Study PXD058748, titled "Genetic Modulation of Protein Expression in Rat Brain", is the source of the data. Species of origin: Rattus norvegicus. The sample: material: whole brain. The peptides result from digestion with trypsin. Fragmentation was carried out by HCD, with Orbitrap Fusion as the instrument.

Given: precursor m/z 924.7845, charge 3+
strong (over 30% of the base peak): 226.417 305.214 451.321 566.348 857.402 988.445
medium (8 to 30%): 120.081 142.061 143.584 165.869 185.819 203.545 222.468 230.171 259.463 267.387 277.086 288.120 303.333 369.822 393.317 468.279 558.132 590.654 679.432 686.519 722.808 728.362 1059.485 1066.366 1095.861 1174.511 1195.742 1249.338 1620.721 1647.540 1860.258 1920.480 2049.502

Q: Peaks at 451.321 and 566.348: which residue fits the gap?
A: The spacing of 115.027 matches aspartate (D), whose residue mass is 115.027.

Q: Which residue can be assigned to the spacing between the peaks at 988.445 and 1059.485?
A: The two peaks differ by 71.040; this matches alanine (A), residue mass 71.037.

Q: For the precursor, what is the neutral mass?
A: The expression (m/z − 1.00728) × 3 evaluates to 2771.332 Da.

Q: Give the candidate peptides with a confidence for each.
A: [+304.2071]-YMEEMADTADAIEM[+15.9949]ATLDK[+304.2071]
Conf.: confident

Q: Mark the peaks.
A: 857.402 b(4); 566.348 y(2); 451.321 y(1); 988.445 b(5); 305.214 cleaved tag; 1174.511 b(7); 1059.485 b(6); 728.362 b(3); 468.279 b(1); 679.432 y(3); 288.120 int. ADT; 277.086 int. EM[+15.9949]